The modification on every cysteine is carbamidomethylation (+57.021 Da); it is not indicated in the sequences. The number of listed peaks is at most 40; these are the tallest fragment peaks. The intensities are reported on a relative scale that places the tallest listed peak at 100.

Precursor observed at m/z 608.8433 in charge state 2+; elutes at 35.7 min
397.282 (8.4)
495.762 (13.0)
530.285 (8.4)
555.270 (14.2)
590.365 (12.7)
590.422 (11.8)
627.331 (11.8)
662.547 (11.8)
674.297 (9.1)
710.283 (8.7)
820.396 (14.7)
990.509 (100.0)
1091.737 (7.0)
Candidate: IILGDLSDKDK
Assignment confidence: about even, 60%
Other contenders: something else - about even, 40%
Neutral mass: 1215.672 Da
Assigned peaks: 397.28 = b4 | 495.76 = y9^2 | 820.40 = y7 | 990.51 = y9

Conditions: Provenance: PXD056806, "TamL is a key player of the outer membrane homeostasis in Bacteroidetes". Origin (species): Flavobacterium johnsoniae. Recorded for this sample: medium: CYE medium. The peptides result from digestion with trypsin. Recorded on timsTOF Pro.